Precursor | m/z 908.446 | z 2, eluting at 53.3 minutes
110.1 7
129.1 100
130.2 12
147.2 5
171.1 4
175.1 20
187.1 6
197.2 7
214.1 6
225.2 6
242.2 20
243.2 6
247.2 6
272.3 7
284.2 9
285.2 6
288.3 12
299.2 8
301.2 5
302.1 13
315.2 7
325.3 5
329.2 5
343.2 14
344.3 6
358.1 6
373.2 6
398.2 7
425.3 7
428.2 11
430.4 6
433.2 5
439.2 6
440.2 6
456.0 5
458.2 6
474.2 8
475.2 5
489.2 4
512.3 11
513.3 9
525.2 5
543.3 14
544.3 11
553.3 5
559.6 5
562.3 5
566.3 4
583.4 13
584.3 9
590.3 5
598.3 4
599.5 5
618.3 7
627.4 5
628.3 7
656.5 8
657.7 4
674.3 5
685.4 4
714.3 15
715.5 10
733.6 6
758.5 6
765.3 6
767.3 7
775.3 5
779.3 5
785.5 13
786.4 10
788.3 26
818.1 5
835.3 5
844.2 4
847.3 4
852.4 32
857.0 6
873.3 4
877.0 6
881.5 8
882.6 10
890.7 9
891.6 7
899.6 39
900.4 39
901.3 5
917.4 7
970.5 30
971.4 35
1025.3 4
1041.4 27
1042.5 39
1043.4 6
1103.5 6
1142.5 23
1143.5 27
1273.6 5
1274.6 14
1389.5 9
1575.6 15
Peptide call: LKGEDMTAANAMASHLR
ID confidence: 0.98
Formula: C74H126N24O25S2 | Matched intensity: 29% | Bond coverage: 15 of 16 | Neutral mass: 1814.877 Da
Ion assignments: immonium H at 110.1, y1 at 175.1, a2 at 214.1, b2-17 at 225.2, b2 at 242.2, y2 at 288.3, b3 at 299.2, y3 at 425.3, b4 at 428.2, y4 at 512.3, b5-18 at 525.2, b5 at 543.3, y5-17 at 566.3, y5 at 583.4, b6 at 674.3, y6 at 714.3, y7-18 at 767.3, b7 at 775.3, y7 at 785.5, y15^2 at 788.3, y8-18 at 881.5, b9 at 917.4, y9 at 970.5, y10 at 1041.4, y11 at 1142.5, y12 at 1273.6

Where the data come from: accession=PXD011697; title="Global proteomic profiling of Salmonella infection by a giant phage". Species: Salmonella phage SPN3US. Proteins were proteolysed with trypsin. Acquisition was done on Orbitrap Fusion Lumos. Low-resolution MS/MS; allow 0.5 m/z on fragment masses.